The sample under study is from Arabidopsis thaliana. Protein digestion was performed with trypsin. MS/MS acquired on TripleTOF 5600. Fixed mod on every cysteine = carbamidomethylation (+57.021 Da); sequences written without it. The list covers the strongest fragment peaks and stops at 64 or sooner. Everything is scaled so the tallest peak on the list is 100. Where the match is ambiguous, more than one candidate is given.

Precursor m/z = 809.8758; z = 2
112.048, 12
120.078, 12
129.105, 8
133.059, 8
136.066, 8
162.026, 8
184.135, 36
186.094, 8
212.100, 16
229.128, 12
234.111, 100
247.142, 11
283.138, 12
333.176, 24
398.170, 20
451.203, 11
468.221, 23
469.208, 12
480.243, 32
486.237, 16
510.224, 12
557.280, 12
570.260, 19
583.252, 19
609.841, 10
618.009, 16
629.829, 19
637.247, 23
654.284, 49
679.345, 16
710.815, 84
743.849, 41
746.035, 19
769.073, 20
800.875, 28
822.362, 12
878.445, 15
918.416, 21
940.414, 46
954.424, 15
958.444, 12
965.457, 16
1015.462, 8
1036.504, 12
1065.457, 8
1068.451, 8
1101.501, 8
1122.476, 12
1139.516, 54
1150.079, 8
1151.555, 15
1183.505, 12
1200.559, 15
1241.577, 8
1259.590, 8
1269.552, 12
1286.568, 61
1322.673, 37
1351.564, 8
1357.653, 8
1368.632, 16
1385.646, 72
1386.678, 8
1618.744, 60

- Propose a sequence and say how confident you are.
  ANPNADASAQQAFVTN (firm)

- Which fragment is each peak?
  234.111 (y2) | 1385.646 (b14) | 1286.568 (b13) | 1618.744 (p) | 1139.516 (b12) | 654.284 (b7) | 940.414 (b10) | 480.243 (y4) | 800.875 (p-H2O++) | 333.176 (y3) | 637.247 (b7-NH3) | 468.221 (b5) | 398.170 (int. PNAD) | 583.252 (b6) | 679.345 (y6) | 965.457 (y9) | 1368.632 (b14-NH3) | 878.445 (y8) | 1151.555 (y11) | 120.078 (imm F) | 283.138 (b3) | 469.208 (int. PNADA) | 1036.504 (y10) | 1122.476 (b12-NH3) | 1269.552 (b13-NH3) | 247.142 (int. FV) | 1068.451 (b11) | 133.059 (y1) | 1357.653 (a14)

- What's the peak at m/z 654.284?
  The peak at m/z 654.284 is assigned to b7, which represents the first 7 residues (ANPNADA), charge 1+.

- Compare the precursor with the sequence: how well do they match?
  A theoretical m/z of 809.8764 puts the error at -0.8 ppm.

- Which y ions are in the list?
  y1, y2, y3, y4, y6, y8, y9, y10 and y11.

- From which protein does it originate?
  GDSL esterase/lipase ESM1 (ESM1, Q9LJG3), residues 170 to 185 (other genes whose proteins hold it: 3).